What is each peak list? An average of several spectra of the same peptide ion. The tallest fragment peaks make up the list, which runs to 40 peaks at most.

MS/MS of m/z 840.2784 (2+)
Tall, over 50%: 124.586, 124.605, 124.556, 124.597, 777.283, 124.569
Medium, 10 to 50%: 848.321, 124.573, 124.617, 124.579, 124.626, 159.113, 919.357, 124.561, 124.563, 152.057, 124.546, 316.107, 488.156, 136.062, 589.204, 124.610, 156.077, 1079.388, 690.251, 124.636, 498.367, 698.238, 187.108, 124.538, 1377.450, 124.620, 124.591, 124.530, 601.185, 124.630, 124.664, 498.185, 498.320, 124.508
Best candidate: SVSS(+79.97)C(+57.02)C(+57.02)AASTTGDC(+57.02)H (60%); or SVS(+79.97)SC(+57.02)C(+57.02)AASTTGDC(+57.02)H (35%)
Too few site-determining ions to place the modification firmly.
Protein: Fe(2+) transporter FeoB (feoB, P33650)
Protein positions: 759-773
Species: Escherichia coli
Fragment annotation for the leading candidate: y1 (156.08), y2 (316.11), y4 (488.16), y5 (589.20), y6 (690.25), y7 (777.28), y8 (848.32), y9 (919.36), y10 (1079.39), b2 (187.11), y13-H3PO4++ (698.24), a2 (159.11)

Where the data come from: Source species: Escherichia coli. The fragmentation method was HCD.